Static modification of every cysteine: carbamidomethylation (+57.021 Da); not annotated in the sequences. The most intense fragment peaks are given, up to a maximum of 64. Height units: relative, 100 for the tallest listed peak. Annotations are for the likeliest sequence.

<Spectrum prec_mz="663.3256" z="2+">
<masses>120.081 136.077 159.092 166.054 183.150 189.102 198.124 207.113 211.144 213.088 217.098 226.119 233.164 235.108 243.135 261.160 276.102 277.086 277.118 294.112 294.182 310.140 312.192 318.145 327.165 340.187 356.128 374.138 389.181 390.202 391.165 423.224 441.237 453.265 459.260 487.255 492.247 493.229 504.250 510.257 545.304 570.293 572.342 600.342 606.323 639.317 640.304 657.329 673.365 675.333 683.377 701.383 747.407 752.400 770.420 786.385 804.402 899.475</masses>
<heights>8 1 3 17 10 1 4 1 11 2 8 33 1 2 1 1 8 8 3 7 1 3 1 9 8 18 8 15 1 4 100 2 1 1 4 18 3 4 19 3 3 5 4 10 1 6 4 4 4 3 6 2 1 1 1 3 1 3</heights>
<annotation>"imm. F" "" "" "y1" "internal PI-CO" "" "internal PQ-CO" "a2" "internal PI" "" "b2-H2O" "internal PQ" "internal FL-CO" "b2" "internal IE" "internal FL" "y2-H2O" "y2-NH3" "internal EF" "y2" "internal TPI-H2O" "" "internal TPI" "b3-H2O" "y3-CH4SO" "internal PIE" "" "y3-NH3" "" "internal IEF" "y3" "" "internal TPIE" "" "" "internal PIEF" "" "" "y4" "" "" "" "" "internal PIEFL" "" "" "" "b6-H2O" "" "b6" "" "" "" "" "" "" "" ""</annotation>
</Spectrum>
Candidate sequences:
  FSTPIEFLPQM(+15.99) 99%
PTMs: oxidation on M11; Molecular formula: C62H92N12O18S; Error: -0.5 ppm; Explained intensity: 80%

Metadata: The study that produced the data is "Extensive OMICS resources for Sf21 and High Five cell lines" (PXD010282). Species listed for the study: Spodoptera frugiperda and Trichoplusia ni. The enzyme used for digestion was trypsin. Fragment peaks have been charge-reduced to 1+ wherever their charge could be determined.